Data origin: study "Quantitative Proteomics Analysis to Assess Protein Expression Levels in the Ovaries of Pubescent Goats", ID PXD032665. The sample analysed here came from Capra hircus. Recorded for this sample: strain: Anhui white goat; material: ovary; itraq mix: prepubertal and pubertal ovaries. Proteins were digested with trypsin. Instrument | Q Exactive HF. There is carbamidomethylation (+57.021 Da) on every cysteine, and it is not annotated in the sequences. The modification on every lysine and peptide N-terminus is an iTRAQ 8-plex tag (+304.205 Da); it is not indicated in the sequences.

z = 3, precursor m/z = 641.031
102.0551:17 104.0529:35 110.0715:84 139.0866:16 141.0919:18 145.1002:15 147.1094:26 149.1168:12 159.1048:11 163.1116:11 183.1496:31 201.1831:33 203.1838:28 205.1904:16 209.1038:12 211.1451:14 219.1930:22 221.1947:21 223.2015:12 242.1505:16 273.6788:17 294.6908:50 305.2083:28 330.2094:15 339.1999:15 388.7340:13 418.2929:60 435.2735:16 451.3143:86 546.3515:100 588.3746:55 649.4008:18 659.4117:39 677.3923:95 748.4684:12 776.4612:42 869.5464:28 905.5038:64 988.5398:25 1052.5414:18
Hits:
1) LQMVEM(+15.99)PLAHK (0.99)
Matched intensity: 74%
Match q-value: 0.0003
Order taken from the database: P7-L8
Marked peaks:
y1 451.3143
y2 588.3746
y2^2+ 294.6908
y3 659.4117
y3^2+ 330.2094
y5 869.5464
y5^2+ 435.2735
b1 418.2929
b2 546.3515
b3 677.3923
b4 776.4612
b5 905.5038
b6 1052.5414
b6-64 988.5398
a3 649.4008
a4 748.4684
int(PL-28) 183.1496
int(AH) 209.1038
int(PL) 211.1451
immonium E 102.0551
immonium M 104.0529
immonium H 110.0715